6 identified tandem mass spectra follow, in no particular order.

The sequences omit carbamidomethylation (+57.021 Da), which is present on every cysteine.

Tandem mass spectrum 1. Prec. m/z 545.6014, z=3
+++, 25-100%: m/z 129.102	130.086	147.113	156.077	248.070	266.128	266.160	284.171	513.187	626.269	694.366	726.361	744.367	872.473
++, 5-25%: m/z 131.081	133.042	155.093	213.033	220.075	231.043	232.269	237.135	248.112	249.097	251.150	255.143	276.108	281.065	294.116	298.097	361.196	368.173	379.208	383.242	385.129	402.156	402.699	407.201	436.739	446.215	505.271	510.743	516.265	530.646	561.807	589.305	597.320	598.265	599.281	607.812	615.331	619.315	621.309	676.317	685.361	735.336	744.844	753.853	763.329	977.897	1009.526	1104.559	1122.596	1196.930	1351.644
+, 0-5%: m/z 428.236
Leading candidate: SCHQIHKETMVHK 0.99
Annotation: 129.102 is y1-18, 130.086 is y1-17, 133.042 is immonium C(cam), 147.113 is y1, 220.075 is a2, 237.135 is internal VH, 248.070 is b2, 251.150 is internal IH, 266.128 is internal HQ, 266.160 is y2-18, 284.171 is y2, 298.097 is internal CH, 368.173 is internal MVH, 379.208 is internal HQI, 383.242 is y3, 385.129 is b3, 436.739 is y7^2, 446.215 is b7^2, 505.271 is y8^2, 510.743 is b8^2, 513.187 is b4, 516.265 is internal HQIH, 561.807 is y9^2, 597.320 is y5-18, 615.331 is y5, 626.269 is b5, 676.317 is b11^2, 685.361 is y11-18^2, 694.366 is y11^2, 726.361 is y6-18, 735.336 is a6, 744.367 is y6, 744.844 is b12^2, 763.329 is b6, 872.473 is y7, 1009.526 is y8, 1122.596 is y9, 1351.644 is b11

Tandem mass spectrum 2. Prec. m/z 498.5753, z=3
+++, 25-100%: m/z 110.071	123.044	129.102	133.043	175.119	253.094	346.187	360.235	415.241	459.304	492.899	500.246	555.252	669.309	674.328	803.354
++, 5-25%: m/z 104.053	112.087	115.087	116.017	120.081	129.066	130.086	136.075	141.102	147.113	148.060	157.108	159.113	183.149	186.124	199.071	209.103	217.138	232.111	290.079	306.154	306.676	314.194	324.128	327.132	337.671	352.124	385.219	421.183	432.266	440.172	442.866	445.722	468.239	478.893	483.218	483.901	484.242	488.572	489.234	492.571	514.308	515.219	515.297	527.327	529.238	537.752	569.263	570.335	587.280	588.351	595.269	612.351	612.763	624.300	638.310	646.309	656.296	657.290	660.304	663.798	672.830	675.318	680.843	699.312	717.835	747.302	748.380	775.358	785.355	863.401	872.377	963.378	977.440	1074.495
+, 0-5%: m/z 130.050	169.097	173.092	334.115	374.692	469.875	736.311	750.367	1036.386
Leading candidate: RLDDSSECVTRR 0.99
Annotation: 112.087 is immonium R-17, 133.043 is immonium C(cam), 157.108 is y1-18, 175.119 is y1, 290.079 is internal EC, 314.194 is y2-17, 346.187 is y5^2, 385.219 is b3, 415.241 is y3-17, 432.266 is y3, 483.218 is b4-17, 492.571 is precursor-18^3, 492.899 is precursor-17^3, 500.246 is b4, 514.308 is y4-17, 555.252 is y9^2, 569.263 is b5-18, 587.280 is b5, 612.763 is y10^2, 656.296 is b6-18, 657.290 is b6-17, 660.304 is b11^2, 669.309 is y11^2, 775.358 is a7, 803.354 is b7, 963.378 is b8, 977.440 is y8-17

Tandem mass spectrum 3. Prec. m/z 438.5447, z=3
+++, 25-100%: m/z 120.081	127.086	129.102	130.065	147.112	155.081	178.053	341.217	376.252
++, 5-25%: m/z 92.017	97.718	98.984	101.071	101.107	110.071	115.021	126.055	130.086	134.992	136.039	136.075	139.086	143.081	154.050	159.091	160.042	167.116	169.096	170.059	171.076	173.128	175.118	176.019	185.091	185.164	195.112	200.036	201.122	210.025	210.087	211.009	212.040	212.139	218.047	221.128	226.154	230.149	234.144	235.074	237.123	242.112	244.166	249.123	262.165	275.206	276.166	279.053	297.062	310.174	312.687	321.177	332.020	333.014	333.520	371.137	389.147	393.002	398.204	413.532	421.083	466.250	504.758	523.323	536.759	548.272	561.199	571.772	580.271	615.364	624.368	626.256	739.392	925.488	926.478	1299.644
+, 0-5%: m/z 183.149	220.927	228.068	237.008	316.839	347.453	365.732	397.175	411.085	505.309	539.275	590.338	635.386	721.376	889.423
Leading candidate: GPSM(+15.99)WDTFTKK 0.99
Annotation: 101.107 is immonium K, 120.081 is immonium F, 127.086 is a2, 129.102 is y1-18, 130.086 is y1-17, 147.112 is y1, 155.081 is b2, 159.091 is immonium W, 242.112 is b3, 262.165 is y4^2, 275.206 is y2, 312.687 is y5^2, 371.137 is b4-18, 376.252 is y3, 389.147 is b4, 504.758 is y8-64^2, 505.309 is y4-18, 523.323 is y4, 536.759 is y8^2, 548.272 is y9-64^2, 580.271 is y9^2, 624.368 is y5, 626.256 is b6-64, 721.376 is y6-18, 739.392 is y6, 925.488 is y7, 926.478 is y7+i

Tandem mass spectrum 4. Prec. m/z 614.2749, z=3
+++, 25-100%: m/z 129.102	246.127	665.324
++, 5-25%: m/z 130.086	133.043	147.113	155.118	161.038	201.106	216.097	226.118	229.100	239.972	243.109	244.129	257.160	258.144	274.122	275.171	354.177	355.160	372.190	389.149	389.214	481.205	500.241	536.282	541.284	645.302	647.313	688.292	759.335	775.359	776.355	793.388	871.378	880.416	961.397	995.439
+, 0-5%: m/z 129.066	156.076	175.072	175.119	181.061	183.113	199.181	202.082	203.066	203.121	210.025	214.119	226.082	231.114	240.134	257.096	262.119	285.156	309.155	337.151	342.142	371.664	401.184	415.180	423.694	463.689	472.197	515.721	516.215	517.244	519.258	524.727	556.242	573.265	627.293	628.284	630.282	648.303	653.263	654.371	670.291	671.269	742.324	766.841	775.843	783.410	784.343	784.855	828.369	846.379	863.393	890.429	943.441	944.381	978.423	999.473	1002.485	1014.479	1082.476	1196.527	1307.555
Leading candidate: CIDKQNSDSQEFNQK 0.99
Annotation: 129.102 is y1-18, 130.086 is y1-17, 133.043 is a1, 147.113 is y1, 175.072 is internal SD-28, 202.082 is internal NS, 203.066 is internal SD, 216.097 is internal SQ, 243.109 is internal QN, 244.129 is internal DK, 246.127 is a2, 257.160 is y2-18, 258.144 is y2-17, 262.119 is internal FN, 274.122 is b2, 275.171 is y2, 371.664 is b6-17^2, 372.190 is y3-17, 389.149 is b3, 389.214 is y3, 415.180 is b7-17^2, 423.694 is b7^2, 472.197 is b8-18^2, 481.205 is b8^2, 515.721 is b9-18^2, 516.215 is b9-17^2, 517.244 is b4, 519.258 is y4-17, 524.727 is b9^2, 536.282 is y4, 627.293 is b5-18, 645.302 is b5, 647.313 is y5-18, 648.303 is y5-17, 665.324 is y5, 742.324 is b6-17, 775.843 is y13-17^2, 776.355 is y6-17, 793.388 is y6, 828.369 is b7-18, 846.379 is b7, 863.393 is y7-17, 880.416 is y7, 944.381 is b8-17, 961.397 is b8, 978.423 is y8-17, 995.439 is y8, 1082.476 is y9, 1196.527 is y10, 1307.555 is y11-17

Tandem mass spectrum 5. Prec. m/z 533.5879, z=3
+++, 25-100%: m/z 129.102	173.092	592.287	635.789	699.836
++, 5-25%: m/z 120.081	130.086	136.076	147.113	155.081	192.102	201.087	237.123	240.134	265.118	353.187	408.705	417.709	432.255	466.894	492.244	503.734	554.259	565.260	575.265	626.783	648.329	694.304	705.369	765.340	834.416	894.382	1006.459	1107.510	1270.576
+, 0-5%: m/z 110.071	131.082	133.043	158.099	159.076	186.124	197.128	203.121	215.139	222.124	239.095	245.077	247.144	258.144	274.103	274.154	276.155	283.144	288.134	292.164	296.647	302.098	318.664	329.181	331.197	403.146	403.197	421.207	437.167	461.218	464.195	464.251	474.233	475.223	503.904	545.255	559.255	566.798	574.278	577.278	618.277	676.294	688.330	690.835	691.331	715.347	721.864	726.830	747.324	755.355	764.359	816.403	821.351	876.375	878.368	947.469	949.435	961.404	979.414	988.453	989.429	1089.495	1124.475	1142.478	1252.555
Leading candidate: AEKYTGDEICREK 0.99
Annotation: 129.102 is y1-18, 130.086 is y1-17, 131.082 is internal TG-28, 133.043 is immonium C(cam), 136.076 is immonium Y, 147.113 is y1, 159.076 is internal TG, 173.092 is a2, 201.087 is b2, 237.123 is internal YT-28, 245.077 is internal DE, 258.144 is y2-18, 265.118 is internal YT, 274.103 is internal TGD, 276.155 is y2, 292.164 is internal KY, 296.647 is y4^2, 302.098 is internal GDE, 329.181 is b3, 353.187 is y5^2, 403.146 is internal TGDE, 403.197 is internal EKY-18, 408.705 is y6-18^2, 417.709 is y6^2, 421.207 is internal EKY, 432.255 is y3, 437.167 is internal YTGD, 464.251 is a4, 466.894 is y11^3, 474.233 is b4-18, 475.223 is y7^2, 492.244 is b4, 503.734 is y8^2, 545.255 is y9-18^2, 554.259 is y9^2, 574.278 is y4-18, 592.287 is y4, 626.783 is y10-18^2, 635.789 is y10^2, 690.835 is y11-18^2, 691.331 is y11-18^2+i, 699.836 is y11^2, 705.369 is y5, 726.830 is b12^2, 747.324 is b7-18, 755.355 is y12-18^2, 764.359 is y12^2, 765.340 is b7, 816.403 is y6-18, 834.416 is y6, 876.375 is b8-18, 894.382 is b8, 949.435 is y7, 988.453 is y8-18, 1006.459 is y8, 1089.495 is y9-18, 1107.510 is y9, 1252.555 is y10-18, 1270.576 is y10

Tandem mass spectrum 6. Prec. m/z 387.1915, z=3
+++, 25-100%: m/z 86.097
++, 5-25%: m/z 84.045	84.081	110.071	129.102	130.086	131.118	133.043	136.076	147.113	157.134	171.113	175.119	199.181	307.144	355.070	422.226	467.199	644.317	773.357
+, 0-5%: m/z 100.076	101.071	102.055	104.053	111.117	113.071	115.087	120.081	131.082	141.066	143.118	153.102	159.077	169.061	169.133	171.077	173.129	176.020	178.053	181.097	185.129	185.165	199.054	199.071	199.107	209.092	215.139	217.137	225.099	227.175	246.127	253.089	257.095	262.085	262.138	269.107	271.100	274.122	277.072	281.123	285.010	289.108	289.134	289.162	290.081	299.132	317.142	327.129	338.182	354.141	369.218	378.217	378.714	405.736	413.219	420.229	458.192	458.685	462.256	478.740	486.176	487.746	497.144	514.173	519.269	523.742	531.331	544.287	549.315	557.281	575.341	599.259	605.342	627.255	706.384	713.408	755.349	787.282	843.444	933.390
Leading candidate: LLCESHICK 0.99
Annotation: 84.045 is immonium E-18, 84.081 is immonium K-17, 86.097 is immonium L/I, 102.055 is immonium E, 110.071 is immonium H, 129.102 is y1-18, 130.086 is y1-17, 133.043 is immonium C(cam), 147.113 is y1, 199.181 is a2, 225.099 is internal SH, 227.175 is b2, 246.127 is internal LC-28, 262.085 is internal CE-28, 274.122 is internal LC, 289.134 is y2-18, 290.081 is internal CE, 307.144 is y2, 338.182 is internal SHI, 354.141 is internal ESH, 420.229 is y3, 458.192 is y7-18^2, 458.685 is y7-17^2, 467.199 is y7^2, 514.173 is internal CESH, 523.742 is y8^2, 557.281 is y4, 644.317 is y5, 755.349 is y6-18, 773.357 is y6, 933.390 is y7

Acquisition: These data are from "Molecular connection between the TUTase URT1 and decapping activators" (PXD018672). The sample comes from Arabidopsis thaliana. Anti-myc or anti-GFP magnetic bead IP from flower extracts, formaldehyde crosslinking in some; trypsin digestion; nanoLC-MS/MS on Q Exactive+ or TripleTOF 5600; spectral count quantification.